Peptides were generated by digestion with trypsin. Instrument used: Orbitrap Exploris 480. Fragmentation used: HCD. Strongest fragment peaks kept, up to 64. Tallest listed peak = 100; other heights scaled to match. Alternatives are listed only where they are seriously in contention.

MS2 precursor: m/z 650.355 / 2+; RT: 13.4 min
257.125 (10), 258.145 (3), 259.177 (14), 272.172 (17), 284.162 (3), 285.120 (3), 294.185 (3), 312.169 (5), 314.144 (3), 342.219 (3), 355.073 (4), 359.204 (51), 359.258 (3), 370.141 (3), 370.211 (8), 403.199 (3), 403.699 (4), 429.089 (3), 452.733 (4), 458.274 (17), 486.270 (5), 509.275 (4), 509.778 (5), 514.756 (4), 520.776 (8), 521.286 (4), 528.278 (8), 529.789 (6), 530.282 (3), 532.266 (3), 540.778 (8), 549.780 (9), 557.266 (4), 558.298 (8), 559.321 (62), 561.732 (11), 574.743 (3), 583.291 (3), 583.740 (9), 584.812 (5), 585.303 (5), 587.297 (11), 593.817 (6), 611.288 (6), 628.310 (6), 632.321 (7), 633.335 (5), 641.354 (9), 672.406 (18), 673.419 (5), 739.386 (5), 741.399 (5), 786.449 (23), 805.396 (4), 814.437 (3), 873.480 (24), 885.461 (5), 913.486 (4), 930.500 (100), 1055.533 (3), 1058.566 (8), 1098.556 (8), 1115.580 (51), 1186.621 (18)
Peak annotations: y2+ 272.17, y3+ 359.20, y4+ 458.27, y5+ 559.32, y6+ 672.41, y7+ 786.45, y8+ 873.48, y9+ 930.50, y10+ 1058.57, y10++ 529.79, y11+ 1115.58, y11++ 558.30, y12+ 1186.62, y12++ 593.82, b4+ 370.21, b7+ 628.31, b8+ 741.40, y9-NH3+ 913.49, y10-H2O++ 520.78, y11-NH3+ 1098.56, y11-NH3++ 549.78, y12-H2O++ 584.81, y12-NH3++ 585.30, b7-NH3+ 611.29, prec-H2O++ 641.35, internal-AGQ 257.13, internal-VSP 284.16, internal-AGQG 314.14
Top candidate: IAGQGSNITVSPR 99%
Mods: none | Elemental formula: C54H94N18O19 | Theoretical neutral mass: 1298.6943 Da | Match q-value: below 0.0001 | Measured neutral mass: 1298.695 Da | Order taken from the database: P12-R13